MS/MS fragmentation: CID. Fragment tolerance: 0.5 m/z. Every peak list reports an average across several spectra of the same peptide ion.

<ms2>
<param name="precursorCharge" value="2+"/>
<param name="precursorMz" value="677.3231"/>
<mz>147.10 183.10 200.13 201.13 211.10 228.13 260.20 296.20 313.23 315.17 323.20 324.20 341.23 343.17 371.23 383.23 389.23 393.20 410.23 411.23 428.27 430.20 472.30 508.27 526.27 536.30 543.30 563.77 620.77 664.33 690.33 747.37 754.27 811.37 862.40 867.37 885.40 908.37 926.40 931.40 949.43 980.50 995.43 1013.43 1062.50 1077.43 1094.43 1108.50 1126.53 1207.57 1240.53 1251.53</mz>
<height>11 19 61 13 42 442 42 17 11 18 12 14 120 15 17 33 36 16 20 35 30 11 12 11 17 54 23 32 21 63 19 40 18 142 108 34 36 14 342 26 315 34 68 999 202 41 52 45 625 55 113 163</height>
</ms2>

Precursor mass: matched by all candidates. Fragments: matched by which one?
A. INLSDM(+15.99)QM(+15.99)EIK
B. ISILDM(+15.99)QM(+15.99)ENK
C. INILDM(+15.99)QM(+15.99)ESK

Select A (INLSDM(+15.99)QM(+15.99)EIK). b and y ions matched in the spectrum: 19 for A, 5 for B and 10 for C.

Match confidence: high, 99%
Annotated peaks:
m/z 147.10: y1
m/z 200.13: a2
m/z 211.10: b2-NH3
m/z 228.13: b2
m/z 260.20: y2
m/z 313.23: a3
m/z 323.20: b3-H2O
m/z 324.20: b3-NH3
m/z 341.23: b3
m/z 389.23: y3
m/z 410.23: b4-H2O
m/z 411.23: b4-NH3
m/z 428.27: b4
m/z 526.27: b5-NH3
m/z 536.30: y4
m/z 543.30: b5
m/z 563.77: y9++
m/z 620.77: y10++
m/z 664.33: y5
m/z 690.33: b6
m/z 811.37: y6
m/z 908.37: y7-H2O
m/z 926.40: y7
m/z 995.43: y8-H2O
m/z 1013.43: y8
m/z 1077.43: b9-NH3
m/z 1094.43: b9
m/z 1108.50: y9-H2O
m/z 1126.53: y9
m/z 1207.57: b10
m/z 1240.53: y10